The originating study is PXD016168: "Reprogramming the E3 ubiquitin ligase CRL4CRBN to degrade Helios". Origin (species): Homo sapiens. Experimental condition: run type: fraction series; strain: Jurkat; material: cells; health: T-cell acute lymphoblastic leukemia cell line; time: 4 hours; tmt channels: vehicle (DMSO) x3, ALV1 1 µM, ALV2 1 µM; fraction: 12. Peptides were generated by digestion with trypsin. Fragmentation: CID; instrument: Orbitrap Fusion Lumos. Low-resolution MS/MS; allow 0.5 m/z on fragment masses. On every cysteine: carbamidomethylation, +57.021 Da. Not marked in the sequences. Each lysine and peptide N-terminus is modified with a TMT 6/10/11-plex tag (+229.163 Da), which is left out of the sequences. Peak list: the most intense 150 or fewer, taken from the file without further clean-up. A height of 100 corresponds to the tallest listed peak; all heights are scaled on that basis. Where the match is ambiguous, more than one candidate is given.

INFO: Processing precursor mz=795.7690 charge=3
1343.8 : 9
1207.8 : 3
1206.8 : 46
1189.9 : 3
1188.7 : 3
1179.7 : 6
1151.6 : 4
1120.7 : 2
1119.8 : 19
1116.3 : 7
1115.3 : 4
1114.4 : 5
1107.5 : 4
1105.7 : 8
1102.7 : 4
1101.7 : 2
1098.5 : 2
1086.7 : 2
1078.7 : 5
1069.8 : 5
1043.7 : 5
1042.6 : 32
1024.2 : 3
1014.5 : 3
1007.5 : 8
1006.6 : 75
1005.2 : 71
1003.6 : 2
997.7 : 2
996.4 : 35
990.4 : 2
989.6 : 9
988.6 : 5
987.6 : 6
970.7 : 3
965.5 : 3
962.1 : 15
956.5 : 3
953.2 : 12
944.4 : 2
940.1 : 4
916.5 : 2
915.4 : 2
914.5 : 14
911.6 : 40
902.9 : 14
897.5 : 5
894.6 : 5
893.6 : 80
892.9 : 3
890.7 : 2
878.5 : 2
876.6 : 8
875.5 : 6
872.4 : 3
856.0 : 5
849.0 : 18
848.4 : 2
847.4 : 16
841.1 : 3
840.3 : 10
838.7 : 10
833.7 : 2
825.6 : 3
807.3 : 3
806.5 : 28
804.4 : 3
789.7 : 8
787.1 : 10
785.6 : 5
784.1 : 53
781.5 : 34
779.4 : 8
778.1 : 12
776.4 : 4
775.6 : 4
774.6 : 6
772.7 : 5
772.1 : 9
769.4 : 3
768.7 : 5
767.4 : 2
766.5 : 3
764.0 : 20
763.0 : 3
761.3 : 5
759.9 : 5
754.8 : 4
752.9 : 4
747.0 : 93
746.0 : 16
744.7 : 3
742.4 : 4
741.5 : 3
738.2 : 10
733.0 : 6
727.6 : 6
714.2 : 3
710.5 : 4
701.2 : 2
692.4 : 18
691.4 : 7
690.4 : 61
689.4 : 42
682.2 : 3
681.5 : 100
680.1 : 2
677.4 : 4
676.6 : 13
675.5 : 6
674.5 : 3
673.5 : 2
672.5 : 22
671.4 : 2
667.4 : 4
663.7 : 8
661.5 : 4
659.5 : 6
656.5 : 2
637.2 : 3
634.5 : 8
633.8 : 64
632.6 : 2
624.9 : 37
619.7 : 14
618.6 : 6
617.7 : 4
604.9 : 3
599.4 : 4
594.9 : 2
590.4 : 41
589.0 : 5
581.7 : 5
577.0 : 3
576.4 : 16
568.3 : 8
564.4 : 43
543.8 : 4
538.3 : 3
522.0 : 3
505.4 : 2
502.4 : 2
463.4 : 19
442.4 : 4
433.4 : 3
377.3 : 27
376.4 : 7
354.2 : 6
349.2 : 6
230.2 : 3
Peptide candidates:
  FPGSAPQQHSILSNQTSK | 99%
Mass error: -0.1 ppm; Source protein: N-acetyltransferase ESCO1 (ESCO1, Q5FWF5); Protein positions: 547-564; Observed mass: 2384.285 Da
Marked peaks:
- 376.4: y1
- 377.3: b1
- 463.4: y2
- 564.4: y3
- 624.9: b10-H2O²⁺
- 633.8: b10²⁺
- 672.5: y10²⁺
- 674.5: y4-H2O
- 681.5: b11-H2O²⁺
- 689.4: b5
- 690.4: b11²⁺
- 692.4: y4
- 738.2: b12-H2O²⁺
- 747.0: b12²⁺
- 781.5: b13-H2O²⁺
- 806.5: y5
- 838.7: b14-H2O²⁺
- 840.3: y13-H2O²⁺
- 847.4: b14²⁺
- 849.0: y13²⁺
- 893.6: y6
- 894.6: y6 M+1
- 897.5: b7-NH3
- 911.6: b15²⁺
- 914.5: b7
- 915.4: b7 M+1
- 953.2: b16-H2O²⁺
- 962.1: b16²⁺
- 989.6: y7-NH3
- 1005.2: y17²⁺
- 1006.6: y7
- 1007.5: y7 M+1
- 1042.6: b8
- 1043.7: b8 M+1
- 1101.7: y8-H2O
- 1119.8: y8
- 1120.7: y8 M+1
- 1179.7: b9
- 1206.8: y9
- 1207.8: y9 M+1
- 1343.8: y10